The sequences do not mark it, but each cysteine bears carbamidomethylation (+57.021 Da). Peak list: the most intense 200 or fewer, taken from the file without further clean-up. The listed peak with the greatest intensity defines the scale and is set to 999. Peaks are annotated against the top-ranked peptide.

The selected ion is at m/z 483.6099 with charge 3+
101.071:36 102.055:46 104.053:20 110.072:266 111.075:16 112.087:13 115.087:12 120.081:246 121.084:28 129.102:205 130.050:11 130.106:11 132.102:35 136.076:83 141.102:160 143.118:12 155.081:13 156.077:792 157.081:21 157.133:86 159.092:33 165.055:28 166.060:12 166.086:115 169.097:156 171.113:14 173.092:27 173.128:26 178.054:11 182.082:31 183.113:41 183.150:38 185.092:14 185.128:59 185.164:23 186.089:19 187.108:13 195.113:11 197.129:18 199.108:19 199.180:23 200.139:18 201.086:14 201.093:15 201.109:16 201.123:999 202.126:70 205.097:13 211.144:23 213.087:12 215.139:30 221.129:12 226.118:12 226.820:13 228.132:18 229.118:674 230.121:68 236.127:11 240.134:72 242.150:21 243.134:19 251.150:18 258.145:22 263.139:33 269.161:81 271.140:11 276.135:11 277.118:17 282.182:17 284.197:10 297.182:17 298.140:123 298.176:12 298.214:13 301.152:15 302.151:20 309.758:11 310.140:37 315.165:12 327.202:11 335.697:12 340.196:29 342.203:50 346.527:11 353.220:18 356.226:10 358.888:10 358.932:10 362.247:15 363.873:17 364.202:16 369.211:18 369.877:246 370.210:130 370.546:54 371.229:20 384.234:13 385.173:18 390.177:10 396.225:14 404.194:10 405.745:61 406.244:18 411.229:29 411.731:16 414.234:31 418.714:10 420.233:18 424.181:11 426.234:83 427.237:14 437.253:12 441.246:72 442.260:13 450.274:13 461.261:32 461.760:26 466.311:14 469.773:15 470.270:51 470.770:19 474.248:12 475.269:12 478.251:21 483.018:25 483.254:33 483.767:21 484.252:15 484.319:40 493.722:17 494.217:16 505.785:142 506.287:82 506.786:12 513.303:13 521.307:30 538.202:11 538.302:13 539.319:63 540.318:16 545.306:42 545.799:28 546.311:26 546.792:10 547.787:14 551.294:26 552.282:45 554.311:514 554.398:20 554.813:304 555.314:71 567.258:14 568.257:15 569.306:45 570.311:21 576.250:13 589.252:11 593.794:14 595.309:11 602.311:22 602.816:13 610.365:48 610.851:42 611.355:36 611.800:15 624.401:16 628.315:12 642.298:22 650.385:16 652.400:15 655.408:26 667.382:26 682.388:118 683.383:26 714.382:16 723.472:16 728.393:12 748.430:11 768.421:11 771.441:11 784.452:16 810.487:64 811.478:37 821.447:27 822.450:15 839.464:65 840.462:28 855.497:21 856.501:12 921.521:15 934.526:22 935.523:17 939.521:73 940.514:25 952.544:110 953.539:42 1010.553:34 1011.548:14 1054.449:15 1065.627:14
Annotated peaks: y1 = 156.077, y2 = 269.161, y3 = 340.196, y4 = 441.246, y4²⁺ = 221.129, y5 = 569.306, y6 = 682.388, y7 = 810.487, y7²⁺ = 405.745, y8 = 939.521, y8²⁺ = 470.270, y9 = 1010.553, y9²⁺ = 505.785, y10²⁺ = 554.311, y10³⁺ = 369.877, y11²⁺ = 610.851, b2 = 229.118, b3 = 342.203, y2-H2O = 251.150, y5-H2O = 551.294, y5-NH3 = 552.282, y8-H2O = 921.521, y8-H2O²⁺ = 461.261, y10-H2O²⁺ = 545.306, y10-NH3²⁺ = 545.799, b10-NH3²⁺ = 546.792, a2 = 201.123, internal PA-CO = 141.102, internal TA-H2O = 155.081, internal AI-CO = 157.133, internal PA = 169.097, internal TA = 173.092, internal LP-CO = 183.150, internal AI = 185.128, internal AE = 201.086, internal LP = 211.144, internal EK-H2O = 240.134, internal LQ = 242.150, internal EK = 258.145, internal LPA = 282.182, internal PAE = 298.140, internal QTA = 301.152, internal EKL-H2O = 353.220, internal EKL = 371.229, internal LQTA = 414.234, internal PAEK = 426.234, internal PAEKL = 539.319, immonium Q = 101.071, immonium E = 102.055, immonium H = 110.072, immonium H+i = 111.075, y1+i = 157.081, a2+i = 202.126, b2+i = 230.121, y10³⁺+i = 370.210, y10³⁺+2i = 370.546, y7²⁺+i = 406.244, internal PAEK+i = 427.237, y8-H2O²⁺+i = 461.760, y8²⁺+i = 470.770, y9²⁺+i = 506.287, y9²⁺+2i = 506.786, internal PAEKL+i = 540.318, y10²⁺+i = 554.813, y10²⁺+2i = 555.314, y5+i = 570.311, y11²⁺+i = 611.355, y9+i = 1011.548
Hits:
1. DLLPAEKLQTAIH (very strong, 99%)
Modified residues: none
Precursor mass error: +3.0 ppm
Cleavages seen: 11 of 12
Species: Homo sapiens
Neutral mass: 1447.808 Da
Order taken from the database: D1-L2

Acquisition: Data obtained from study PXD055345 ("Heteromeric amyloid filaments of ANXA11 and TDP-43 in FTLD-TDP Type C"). Taxon: Homo sapiens. Recorded for this sample: material: prefrontal cortex, sarkosyl-insoluble filament extract; clinical group: FTLD-TDP type C; extract: sarkosyl-insoluble, chymotrypsin digest; fraction: 3. Digestion enzyme: chymotrypsin. Instrument used: Q Exactive Plus. Fragmentation used: HCD.